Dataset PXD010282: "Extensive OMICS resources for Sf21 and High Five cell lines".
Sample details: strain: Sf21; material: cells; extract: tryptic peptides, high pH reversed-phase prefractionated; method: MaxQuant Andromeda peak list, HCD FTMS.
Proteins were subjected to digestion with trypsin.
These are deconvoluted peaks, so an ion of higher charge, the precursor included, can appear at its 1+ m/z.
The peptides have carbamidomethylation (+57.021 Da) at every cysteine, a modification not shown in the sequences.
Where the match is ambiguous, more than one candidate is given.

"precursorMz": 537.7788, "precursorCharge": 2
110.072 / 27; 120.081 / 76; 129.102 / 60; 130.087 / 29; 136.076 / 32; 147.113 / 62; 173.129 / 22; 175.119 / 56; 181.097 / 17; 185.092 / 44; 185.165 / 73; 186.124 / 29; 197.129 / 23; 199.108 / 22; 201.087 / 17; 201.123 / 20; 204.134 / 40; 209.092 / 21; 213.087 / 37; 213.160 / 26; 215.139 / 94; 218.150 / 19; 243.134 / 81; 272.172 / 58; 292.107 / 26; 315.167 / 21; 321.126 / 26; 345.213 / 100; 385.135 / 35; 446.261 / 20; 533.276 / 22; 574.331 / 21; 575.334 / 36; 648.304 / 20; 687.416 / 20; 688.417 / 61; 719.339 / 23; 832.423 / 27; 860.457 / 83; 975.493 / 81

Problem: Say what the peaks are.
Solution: 147.113 -> y1 | 345.213 -> y3 | 533.276 -> y5 | 648.304 -> y6 | 719.339 -> y7 | 832.423 -> y8 | 243.134 -> b2 | 129.102 -> y1-H2O | 130.087 -> y1-NH3 | 215.139 -> a2

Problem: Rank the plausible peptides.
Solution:
1. LELADGMPTK	secure

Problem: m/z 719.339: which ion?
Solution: The peak at m/z 719.339 is y7: the last 7 residues (ADGMPTK), charge 1+.

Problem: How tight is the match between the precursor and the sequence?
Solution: Calculated m/z: 537.7786; error: +0.3 ppm.

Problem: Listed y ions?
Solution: y1, y3, y5, y6, y7 and y8.

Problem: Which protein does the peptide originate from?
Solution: unspecific monooxygenase (LOC118273800, A0A9R0ENH1, Spodoptera frugiperda), residues 479 to 488 (other genes whose proteins hold it: 2).